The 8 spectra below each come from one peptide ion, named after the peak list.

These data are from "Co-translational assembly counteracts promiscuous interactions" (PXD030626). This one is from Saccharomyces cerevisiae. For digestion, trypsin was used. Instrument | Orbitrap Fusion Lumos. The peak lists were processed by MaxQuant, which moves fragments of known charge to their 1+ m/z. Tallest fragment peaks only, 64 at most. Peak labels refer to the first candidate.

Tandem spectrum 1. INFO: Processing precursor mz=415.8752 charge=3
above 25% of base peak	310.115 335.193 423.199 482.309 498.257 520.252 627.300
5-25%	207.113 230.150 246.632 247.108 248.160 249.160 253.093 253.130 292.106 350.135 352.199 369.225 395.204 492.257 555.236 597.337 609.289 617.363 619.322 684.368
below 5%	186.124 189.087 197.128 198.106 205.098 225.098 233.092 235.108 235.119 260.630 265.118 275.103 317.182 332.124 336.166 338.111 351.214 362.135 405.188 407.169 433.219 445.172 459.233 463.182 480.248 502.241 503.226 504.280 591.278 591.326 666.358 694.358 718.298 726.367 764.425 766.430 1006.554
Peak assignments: y2 = 248.160, y3 = 335.193, y4 = 498.257, y5 = 627.300, y6 = 726.367, b2 = 253.093, b3 = 310.115, b4 = 423.199, b5 = 520.252, b5^2 = 260.630, b6 = 619.322, y2-H2O = 230.150, y3-H2O = 317.182, y4-H2O = 480.248, y5-H2O = 609.289, b3-H2O = 292.106, b4-H2O = 405.188, b5-H2O = 502.241, a2 = 225.098, a4 = 395.204, a5 = 492.257, a6 = 591.326, internal-ST = 189.087, internal-PV = 197.128
Top candidate: DHGLPVEYSTK
Conf.: very high, 99%
Modified residues: none
Calculated monoisotopic mass: 1244.6037 Da
Mass error: +0.0 ppm
Source protein: Nucleoporin NIC96 (NIC96, P34077)
Taxon: Saccharomyces cerevisiae

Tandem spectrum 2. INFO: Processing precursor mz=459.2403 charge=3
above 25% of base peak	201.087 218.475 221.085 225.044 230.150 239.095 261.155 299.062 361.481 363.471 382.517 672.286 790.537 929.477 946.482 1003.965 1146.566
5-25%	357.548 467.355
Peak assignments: y2 = 261.155, y8 = 946.482, y10 = 1146.566, b2 = 230.150
Top candidate: TKAEEEADKLNK
Conf.: high, 90%
Modified residues: none
Calculated monoisotopic mass: 1374.6991 Da
Mass error: -0.0 ppm
Source protein: Rab guanine nucleotide exchange factor SEC2 (SEC2, P17065)
Taxon: Saccharomyces cerevisiae

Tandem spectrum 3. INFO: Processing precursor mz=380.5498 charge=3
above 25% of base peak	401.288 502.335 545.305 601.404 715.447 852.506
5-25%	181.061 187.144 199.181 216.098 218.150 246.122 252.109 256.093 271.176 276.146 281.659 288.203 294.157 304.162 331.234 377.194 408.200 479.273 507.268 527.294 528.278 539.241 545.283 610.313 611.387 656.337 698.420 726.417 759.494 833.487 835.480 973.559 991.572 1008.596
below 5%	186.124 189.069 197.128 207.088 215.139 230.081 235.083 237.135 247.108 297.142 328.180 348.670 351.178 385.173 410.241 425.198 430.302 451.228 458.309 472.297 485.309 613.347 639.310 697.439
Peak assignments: y2 = 288.203, y3 = 401.288, y4 = 502.335, y5 = 601.404, y6 = 715.447, y7 = 852.506, y9 = 1008.596, b2 = 189.069, b4 = 425.198, b5 = 539.241, y2-NH3 = 271.176, y4-NH3 = 485.309, y6-H2O = 697.439, y6-NH3 = 698.420, y7-NH3 = 835.480, y9-NH3 = 991.572, internal-TL-CO = 187.144, internal-TL-H2O = 197.128, internal-TL = 215.139, internal-VH = 237.135, internal-HN = 252.109, internal-GVH = 294.157, internal-VHN = 351.178, internal-GVHN = 408.200
Top candidate: MGVHNVTLLR
Conf.: very high, 99%
Modified residues: none
Calculated monoisotopic mass: 1138.6281 Da
Mass error: -0.5 ppm
Source protein: Palmitoyltransferase AKR1 (AKR1, P39010)
Taxon: Saccharomyces cerevisiae

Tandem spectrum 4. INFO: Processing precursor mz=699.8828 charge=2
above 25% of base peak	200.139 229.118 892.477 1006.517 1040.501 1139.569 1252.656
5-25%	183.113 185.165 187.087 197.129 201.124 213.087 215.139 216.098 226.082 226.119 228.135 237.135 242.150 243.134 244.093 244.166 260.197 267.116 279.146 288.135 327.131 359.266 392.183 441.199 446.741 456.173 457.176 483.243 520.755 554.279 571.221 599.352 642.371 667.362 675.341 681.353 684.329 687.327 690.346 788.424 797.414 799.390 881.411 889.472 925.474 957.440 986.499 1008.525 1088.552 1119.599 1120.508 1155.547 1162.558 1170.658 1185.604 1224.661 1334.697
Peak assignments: y2 = 260.197, y3 = 359.266, y11^2 = 642.371, b2 = 244.093, b8 = 925.474, b9 = 1040.501, b9^2 = 520.755, b10 = 1139.569, b11 = 1252.656, b2-H2O = 226.082, a2 = 216.098, a11 = 1224.661
Top candidate: DQIDRPSLDVLK
Conf.: very high, 99%
Modified residues: none
Calculated monoisotopic mass: 1397.7514 Da
Mass error: -0.3 ppm
Source protein: Nuclear migration protein NUM1 (NUM1, Q00402)
Taxon: Saccharomyces cerevisiae

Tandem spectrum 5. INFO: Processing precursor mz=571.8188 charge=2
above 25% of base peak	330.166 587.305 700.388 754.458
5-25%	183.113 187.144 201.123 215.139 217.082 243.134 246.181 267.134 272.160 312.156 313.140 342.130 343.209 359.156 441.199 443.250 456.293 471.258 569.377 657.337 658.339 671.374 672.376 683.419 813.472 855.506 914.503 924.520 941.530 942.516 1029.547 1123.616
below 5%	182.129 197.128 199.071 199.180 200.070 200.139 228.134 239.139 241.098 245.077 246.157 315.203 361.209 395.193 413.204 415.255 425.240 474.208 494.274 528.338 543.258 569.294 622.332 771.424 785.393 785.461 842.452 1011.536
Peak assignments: y2 = 246.181, y3 = 361.209, y5 = 587.305, y6 = 700.388, y7 = 813.472, y8 = 942.516, y9 = 1029.547, b2 = 201.123, b3 = 330.166, b4 = 443.250, y5-H2O = 569.294, y9-H2O = 1011.536, b2-H2O = 183.113, b3-H2O = 312.156, b4-H2O = 425.240, a4 = 415.255, internal-SE-H2O = 199.071, internal-EL-CO = 215.139, internal-SE = 217.082, internal-EL = 243.134, internal-ED = 245.077, internal-PED = 342.130, internal-PEDV = 441.199
Top candidate: LSELIPEDVK
Conf.: very high, 99%
Modified residues: none
Calculated monoisotopic mass: 1141.6231 Da
Mass error: -0.0 ppm
Source protein: Ubiquitin ligase-binding protein BUL1 (BUL1, P48524)
Taxon: Saccharomyces cerevisiae

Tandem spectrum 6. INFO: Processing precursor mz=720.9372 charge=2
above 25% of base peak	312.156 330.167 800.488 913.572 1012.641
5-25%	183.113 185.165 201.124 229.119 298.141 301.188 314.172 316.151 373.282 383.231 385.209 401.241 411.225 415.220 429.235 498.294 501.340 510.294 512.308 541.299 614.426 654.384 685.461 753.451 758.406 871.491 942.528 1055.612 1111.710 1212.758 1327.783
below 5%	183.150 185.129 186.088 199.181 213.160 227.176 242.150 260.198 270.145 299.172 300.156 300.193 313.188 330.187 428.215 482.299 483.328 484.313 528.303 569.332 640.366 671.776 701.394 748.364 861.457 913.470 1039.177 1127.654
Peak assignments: y2 = 260.198, y3 = 373.282, y4 = 501.340, y5 = 614.426, y6 = 685.461, y7 = 800.488, y8 = 913.572, y9 = 1012.641, y10 = 1111.710, y11 = 1212.758, y12 = 1327.783, b2 = 229.119, b3 = 330.167, b4 = 429.235, b5 = 528.303, y4-H2O = 483.328, y4-NH3 = 484.313, b3-H2O = 312.156, b4-H2O = 411.225, b5-H2O = 510.294, a2 = 201.124, a4 = 401.241, internal-AL = 185.129, internal-VL-CO = 185.165, internal-LL-CO = 199.181, internal-VL = 213.160, internal-LL = 227.176, internal-LQ = 242.150, internal-DTV-H2O = 298.141, internal-LDA = 300.156, internal-TVV = 300.193, internal-ALQ = 313.188, internal-DTV = 316.151, internal-DTVV = 415.220, internal-DALQ = 428.215
Top candidate: IDTVVLDALQLLK
Conf.: very high, 99%
Modified residues: none
Calculated monoisotopic mass: 1439.8599 Da
Mass error: -0.1 ppm
Source protein: Adenylyl cyclase-associated protein (SRV2, P17555)
Taxon: Saccharomyces cerevisiae

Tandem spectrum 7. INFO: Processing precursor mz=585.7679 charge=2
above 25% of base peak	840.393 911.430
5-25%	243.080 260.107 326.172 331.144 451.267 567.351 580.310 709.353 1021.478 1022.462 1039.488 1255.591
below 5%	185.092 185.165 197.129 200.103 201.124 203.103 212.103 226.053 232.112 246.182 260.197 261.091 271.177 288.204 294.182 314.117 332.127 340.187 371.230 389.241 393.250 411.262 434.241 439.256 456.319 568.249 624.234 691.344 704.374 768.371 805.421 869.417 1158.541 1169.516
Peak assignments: y2 = 288.204, y3 = 451.267, y4 = 580.310, y5 = 709.353, y6 = 840.393, y7 = 911.430, y8 = 1039.488, b2 = 260.107, b3 = 331.144, y2-NH3 = 271.177, y3-NH3 = 434.241, y5-H2O = 691.344, y8-H2O = 1021.478, y8-NH3 = 1022.462, b2-NH3 = 243.080, b3-NH3 = 314.117, a2 = 232.112, internal-QA = 200.103, internal-ME = 261.091, internal-AME = 332.127
Top candidate: MQAMEEYIR
Conf.: very high, 99%
Modified residues: none
Calculated monoisotopic mass: 1169.5209 Da
Mass error: +0.3 ppm
Source protein: U3 small nucleolar ribonucleoprotein protein LCP5 (LCP5, P40079)
Taxon: Saccharomyces cerevisiae

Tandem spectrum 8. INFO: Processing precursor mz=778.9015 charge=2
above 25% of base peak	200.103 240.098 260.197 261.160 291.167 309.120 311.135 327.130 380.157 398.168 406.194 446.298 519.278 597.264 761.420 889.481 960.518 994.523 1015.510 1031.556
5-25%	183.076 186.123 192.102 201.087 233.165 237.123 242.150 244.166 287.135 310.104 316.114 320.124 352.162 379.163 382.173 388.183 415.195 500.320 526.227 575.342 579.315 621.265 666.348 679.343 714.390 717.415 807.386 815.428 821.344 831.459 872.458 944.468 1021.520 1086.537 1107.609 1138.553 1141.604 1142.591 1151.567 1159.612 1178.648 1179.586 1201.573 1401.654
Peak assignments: y6 = 717.415, y7 = 831.459, y8 = 994.523, y9 = 1107.609, y10 = 1178.648, b3 = 379.163, a2 = 237.123
Top candidate: YTNALYNLNTIEK
Conf.: high, 90%
Modified residues: none
Calculated monoisotopic mass: 1555.7882 Da
Mass error: +0.1 ppm
Source protein: DNA repair protein RAD50 (RAD50, P12753)
Taxon: Saccharomyces cerevisiae